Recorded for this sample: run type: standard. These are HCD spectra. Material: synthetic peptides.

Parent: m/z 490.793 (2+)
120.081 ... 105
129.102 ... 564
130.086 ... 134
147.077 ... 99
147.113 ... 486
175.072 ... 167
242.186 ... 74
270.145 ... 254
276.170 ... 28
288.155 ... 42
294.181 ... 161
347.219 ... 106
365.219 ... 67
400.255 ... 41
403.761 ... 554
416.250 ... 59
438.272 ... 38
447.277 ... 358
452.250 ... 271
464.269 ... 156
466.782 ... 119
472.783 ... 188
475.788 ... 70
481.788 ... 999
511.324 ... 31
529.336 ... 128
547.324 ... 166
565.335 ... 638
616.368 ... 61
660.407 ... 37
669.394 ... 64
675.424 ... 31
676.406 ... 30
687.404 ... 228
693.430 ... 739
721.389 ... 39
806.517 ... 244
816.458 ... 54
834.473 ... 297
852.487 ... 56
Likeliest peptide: SSIKISAFK
Match probability: 99%
Alternatives: nothing close
Modified residues: none
Matched intensity: 92%
Measured neutral mass: 979.571 Da
Peak assignments:
| m/z | ion |
|---|---|
| 147.113 | y1 |
| 294.181 | y2 |
| 365.219 | y3 |
| 452.250 | y4 |
| 565.335 | y5 |
| 693.430 | y6 |
| 347.219 | y6²⁺ |
| 806.517 | y7 |
| 403.761 | y7²⁺ |
| 447.277 | y8²⁺ |
| 175.072 | b2 |
| 288.155 | b3 |
| 416.250 | b4 |
| 529.336 | b5 |
| 616.368 | b6 |
| 687.404 | b7 |
| 834.473 | b8 |
| 129.102 | y1-H2O |
| 130.086 | y1-NH3 |
| 276.170 | y2-H2O |
| 547.324 | y5-H2O |
| 675.424 | y6-H2O |
| 676.406 | y6-NH3 |
| 438.272 | y8-H2O²⁺ |
| 270.145 | b3-H2O |
| 511.324 | b5-H2O |
| 669.394 | b7-H2O |
| 816.458 | b8-H2O |
| 147.077 | a2 |
| 481.788 | p-H2O²⁺ |
| 242.186 | int(IK) |
| 400.255 | int(KISA) |
| 120.081 | F immonium |